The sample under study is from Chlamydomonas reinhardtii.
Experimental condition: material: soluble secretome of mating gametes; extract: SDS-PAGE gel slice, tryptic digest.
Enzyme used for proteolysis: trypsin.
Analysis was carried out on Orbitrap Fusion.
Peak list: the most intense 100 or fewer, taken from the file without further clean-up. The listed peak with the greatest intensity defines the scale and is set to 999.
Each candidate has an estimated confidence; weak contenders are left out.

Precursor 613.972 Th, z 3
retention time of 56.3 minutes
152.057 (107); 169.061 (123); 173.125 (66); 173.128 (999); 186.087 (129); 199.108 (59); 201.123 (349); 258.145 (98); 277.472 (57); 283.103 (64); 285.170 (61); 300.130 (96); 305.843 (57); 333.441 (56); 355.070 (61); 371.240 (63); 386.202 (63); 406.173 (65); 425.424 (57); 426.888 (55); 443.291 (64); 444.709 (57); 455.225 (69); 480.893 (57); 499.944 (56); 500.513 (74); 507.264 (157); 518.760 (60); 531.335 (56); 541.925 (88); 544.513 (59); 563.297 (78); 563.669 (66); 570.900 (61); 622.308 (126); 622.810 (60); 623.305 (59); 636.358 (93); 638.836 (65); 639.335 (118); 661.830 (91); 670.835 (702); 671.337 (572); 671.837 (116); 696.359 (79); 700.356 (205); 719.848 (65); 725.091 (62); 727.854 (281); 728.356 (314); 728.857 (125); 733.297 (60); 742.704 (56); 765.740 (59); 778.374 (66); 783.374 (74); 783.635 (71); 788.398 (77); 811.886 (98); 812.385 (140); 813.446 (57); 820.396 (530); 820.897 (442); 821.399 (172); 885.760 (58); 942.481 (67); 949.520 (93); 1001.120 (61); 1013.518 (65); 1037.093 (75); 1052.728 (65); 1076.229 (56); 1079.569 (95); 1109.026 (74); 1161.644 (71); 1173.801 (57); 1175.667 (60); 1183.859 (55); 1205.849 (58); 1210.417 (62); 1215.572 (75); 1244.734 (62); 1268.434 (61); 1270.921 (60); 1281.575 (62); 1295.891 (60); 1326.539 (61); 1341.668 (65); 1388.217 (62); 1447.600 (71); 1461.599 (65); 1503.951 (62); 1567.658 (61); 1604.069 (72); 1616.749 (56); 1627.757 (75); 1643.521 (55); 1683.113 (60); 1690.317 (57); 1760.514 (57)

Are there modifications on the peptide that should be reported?
Yes. To be listed: oxidation on M14.

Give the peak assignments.
563.297: y4
700.356: y5 +H
813.446: y6 +L
942.481: y7 +E
1013.518: y8 +A
507.264: y8++
622.308: y10++ +TE
670.835: y11++ +P
727.854: y12++ +N
820.396: y14++ +GQ
201.123: b2 +SL
258.145: b3 +G
386.202: b4 +Q
371.240: y3-CH4SO
636.358: y5-CH4SO
949.520: y8-CH4SO
638.836: y11-CH4SO++
661.830: y11-H2O++
783.374: y13-NH3++
788.398: y14-CH4SO++
811.886: y14-NH3++
173.128: a2
186.087: int. GQ
199.108: int. PT
300.130: int. GQN
622.810: y10++ isotope
671.337: y11++ isotope
671.837: y11++ 2nd isotope
728.356: y12++ isotope
728.857: y12++ 2nd isotope
812.385: y14-NH3++ isotope
820.897: y14++ isotope
821.399: y14++ 2nd isotope

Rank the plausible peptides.
* SLGQNPTEAELHQM[Oxidation]IR | 99%

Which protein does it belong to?
EF-hand domain-containing protein (CHLRE_03g178350v5, A0A2K3DXK0), residues 46 to 61.

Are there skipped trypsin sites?
None present.

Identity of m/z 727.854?
m/z 727.854 is identified as y12++, representing the last 12 residues (NPTEAELHQMIR), charge 2+.

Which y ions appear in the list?
y4, y5, y6, y7, y8, y10, y11, y12 and y14.